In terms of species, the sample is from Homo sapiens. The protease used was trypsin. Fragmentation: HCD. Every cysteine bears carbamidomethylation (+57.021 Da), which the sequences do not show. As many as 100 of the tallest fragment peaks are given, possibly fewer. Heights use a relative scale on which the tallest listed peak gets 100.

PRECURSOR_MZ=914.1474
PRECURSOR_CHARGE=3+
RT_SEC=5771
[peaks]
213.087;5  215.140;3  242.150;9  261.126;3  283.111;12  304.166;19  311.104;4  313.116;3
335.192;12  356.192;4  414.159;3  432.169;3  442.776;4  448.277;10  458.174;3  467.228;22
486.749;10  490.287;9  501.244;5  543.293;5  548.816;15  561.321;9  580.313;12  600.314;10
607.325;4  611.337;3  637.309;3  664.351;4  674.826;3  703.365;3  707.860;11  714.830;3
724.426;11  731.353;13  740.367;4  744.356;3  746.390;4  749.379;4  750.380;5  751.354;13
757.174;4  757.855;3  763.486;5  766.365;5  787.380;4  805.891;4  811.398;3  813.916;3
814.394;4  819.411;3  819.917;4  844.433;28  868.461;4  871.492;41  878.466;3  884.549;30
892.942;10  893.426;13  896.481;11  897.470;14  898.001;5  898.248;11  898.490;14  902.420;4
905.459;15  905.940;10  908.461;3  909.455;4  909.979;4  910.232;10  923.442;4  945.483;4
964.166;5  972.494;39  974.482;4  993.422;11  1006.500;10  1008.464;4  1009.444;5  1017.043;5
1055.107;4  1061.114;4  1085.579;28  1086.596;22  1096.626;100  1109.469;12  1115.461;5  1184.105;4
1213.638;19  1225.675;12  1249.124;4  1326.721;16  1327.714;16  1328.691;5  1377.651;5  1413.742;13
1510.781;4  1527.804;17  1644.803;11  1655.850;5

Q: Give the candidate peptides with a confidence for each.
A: LSRDQMLQIQNSTEPDPLLATLEK (99%)

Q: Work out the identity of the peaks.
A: internal PD at 213.087, internal TL at 215.140, internal LQ at 242.150, internal IQN at 356.192, y(8)^2 at 442.776, b(8)^2 at 486.749, y(4) at 490.287, b(9)^2 at 543.293, y(10)^2 at 548.816, y(5) at 561.321, b(5) at 600.314, b(10)^2 at 607.325, b(11)^2 at 664.351, b(12)^2 at 707.860, b(6) at 731.353, b(13)-H2O^2 at 749.379, b(14)-NH3^2 at 814.394, y(15)-NH3^2 at 819.917, b(7) at 844.433, y(8) at 884.549, precursor-NH3^3 at 908.461, b(8) at 972.494, b(9) at 1085.579, y(10) at 1096.626, y(21)-NH3^2 at 1184.105, b(10) at 1213.638, y(11) at 1225.675, y(12) at 1326.721, y(12) 13C at 1327.714, y(13) at 1413.742, y(14)-NH3 at 1510.781, y(14) at 1527.804, b(14) at 1644.803, y(15) at 1655.850